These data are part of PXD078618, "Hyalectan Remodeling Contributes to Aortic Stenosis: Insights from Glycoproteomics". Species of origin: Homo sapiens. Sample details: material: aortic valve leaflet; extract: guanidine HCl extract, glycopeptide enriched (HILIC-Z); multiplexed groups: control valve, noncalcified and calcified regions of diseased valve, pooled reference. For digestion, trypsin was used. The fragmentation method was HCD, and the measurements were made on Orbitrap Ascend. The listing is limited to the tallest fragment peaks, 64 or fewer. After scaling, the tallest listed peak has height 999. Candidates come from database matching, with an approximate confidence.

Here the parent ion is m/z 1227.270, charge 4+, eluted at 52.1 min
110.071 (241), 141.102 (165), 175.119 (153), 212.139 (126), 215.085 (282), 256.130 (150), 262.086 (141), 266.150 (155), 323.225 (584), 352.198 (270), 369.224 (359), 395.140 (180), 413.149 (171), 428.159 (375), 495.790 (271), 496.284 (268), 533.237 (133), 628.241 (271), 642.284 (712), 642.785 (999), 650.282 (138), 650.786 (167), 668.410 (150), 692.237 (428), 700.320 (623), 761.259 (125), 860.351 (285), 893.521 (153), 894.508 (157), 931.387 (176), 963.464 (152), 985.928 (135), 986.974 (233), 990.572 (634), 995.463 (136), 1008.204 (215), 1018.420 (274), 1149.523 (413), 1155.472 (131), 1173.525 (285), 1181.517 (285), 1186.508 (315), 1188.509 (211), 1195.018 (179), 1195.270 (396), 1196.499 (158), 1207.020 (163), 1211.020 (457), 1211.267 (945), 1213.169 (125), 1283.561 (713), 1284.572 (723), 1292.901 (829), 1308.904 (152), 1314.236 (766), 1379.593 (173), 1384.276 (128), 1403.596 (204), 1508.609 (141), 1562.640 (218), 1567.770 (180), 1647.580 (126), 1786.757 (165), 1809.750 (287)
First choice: [TMTpro]-C[Carbamidomethyl]VSTNM[Oxidation]C[Carbamidomethyl]IPASFHC[Carbamidomethyl]DEESDC[Carbamidomethyl]PDRSDEFGC[Carbamidomethyl]MPPQVVTPPR at M+1
Estimated confidence: 30%
Also possible: [TMTpro]-C[Carbamidomethyl]VSTN[Deamidated]M[Oxidation]C[Carbamidomethyl]IPASFHC[Carbamidomethyl]DEESDC[Carbamidomethyl]PDRSDEFGC[Carbamidomethyl]MPPQVVTPPR (prob. 5%); anything else (prob. 65%)
Neutral mass: 4905.051 Da (M+1 peak)
Peak identities for the first candidate: {"precursor-CH4SO^4 M+1": 1211.27, "y9": 990.57, "precursor-CH4SO^4": 1211.02, "y3": 369.22, "y9^2": 495.79, "y3-NH3": 352.20, "immonium H": 110.07, "y17^2": 986.97, "y1": 175.12, "y8": 893.52, "y6": 668.41, "b6-H2O": 995.46}